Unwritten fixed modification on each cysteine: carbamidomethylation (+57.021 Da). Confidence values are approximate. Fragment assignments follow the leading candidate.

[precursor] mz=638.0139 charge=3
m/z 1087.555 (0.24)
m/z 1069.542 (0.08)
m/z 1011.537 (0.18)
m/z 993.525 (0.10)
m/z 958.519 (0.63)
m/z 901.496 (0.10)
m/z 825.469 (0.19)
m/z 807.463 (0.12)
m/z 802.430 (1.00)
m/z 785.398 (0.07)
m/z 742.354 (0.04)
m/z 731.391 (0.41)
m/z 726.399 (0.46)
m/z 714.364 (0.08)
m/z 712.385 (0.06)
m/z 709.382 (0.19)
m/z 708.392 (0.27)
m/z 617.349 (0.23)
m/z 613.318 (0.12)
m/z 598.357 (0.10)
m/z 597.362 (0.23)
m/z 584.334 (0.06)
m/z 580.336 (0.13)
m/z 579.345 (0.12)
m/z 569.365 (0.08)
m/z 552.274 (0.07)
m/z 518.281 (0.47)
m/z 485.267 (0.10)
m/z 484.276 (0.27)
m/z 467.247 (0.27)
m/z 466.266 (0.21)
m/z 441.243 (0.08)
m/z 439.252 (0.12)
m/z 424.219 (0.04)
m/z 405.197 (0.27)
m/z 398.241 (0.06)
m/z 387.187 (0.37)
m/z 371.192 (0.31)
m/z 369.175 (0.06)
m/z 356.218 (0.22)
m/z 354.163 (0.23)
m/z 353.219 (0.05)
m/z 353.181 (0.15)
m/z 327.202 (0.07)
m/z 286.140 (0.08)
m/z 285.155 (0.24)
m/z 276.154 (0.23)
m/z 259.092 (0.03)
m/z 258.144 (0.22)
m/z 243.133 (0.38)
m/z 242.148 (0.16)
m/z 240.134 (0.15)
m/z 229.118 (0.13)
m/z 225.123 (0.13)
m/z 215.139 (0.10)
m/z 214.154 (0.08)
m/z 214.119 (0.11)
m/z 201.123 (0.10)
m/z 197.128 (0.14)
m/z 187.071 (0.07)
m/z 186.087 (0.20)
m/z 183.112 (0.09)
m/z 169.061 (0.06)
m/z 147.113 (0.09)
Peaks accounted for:
  802.430 y7
  958.519 y9
  518.281 y4
  726.399 b6
  731.391 y6
  243.133 int. LE
  387.187 y3-H2O
  371.192 b3
  467.247 b4-NH3
  708.392 b6-H2O
  405.197 y3
  484.276 b4
  285.155 int. VAN
  1087.555 y10
  276.154 y2
  354.163 b3-NH3
  597.362 b5
  617.349 y5
  356.218 int. LEL
  258.144 y2-H2O
  466.266 b4-H2O
  186.087 int. AN
  825.469 b7
  709.382 b6-NH3
  1011.537 b9
  242.148 b2
  353.181 b3-H2O
  229.118 int. EV
  225.123 b2-NH3
  580.336 b5-NH3
  579.345 b5-H2O
  807.463 b7-H2O
  214.119 int. NV
  993.525 b9-H2O
  201.123 int. EV-CO
  901.496 y8
  215.139 int. LE-CO
  147.113 y1
  569.365 a5
  714.364 y6-NH3
  214.154 a2
  286.140 int. VEG
  1069.542 y10-H2O
  327.202 int. NVI
  187.071 int. EG
  785.398 y7-NH3
  169.061 int. EG-H2O
  398.241 int. ANVI
  259.092 int. EE
Putative IDs:
1) QLELLEVEGVANVIEEK: 99%
Mods: none; Elemental formula: C84H142N20O30; Calculated mass: 1911.0201 Da; Backbone bonds with an ion: 15 of 16; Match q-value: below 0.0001; From protein: NDRG1 (MEDL_17547, A0A8S3R4N5); Residues: 265-281; Order taken from the database: Q1-L2

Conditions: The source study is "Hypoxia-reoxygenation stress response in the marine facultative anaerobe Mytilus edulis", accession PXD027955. Sample origin: Mytilus edulis. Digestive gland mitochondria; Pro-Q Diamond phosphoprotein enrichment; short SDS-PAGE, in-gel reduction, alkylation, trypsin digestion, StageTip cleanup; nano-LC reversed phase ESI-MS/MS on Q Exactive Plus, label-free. The sample: material: digestive gland mitochondria; extract: phosphoprotein enrichment; treatment: hypoxia-reoxygenation (10 min anoxia, 15 min reoxygenation). Proteolysis: trypsin.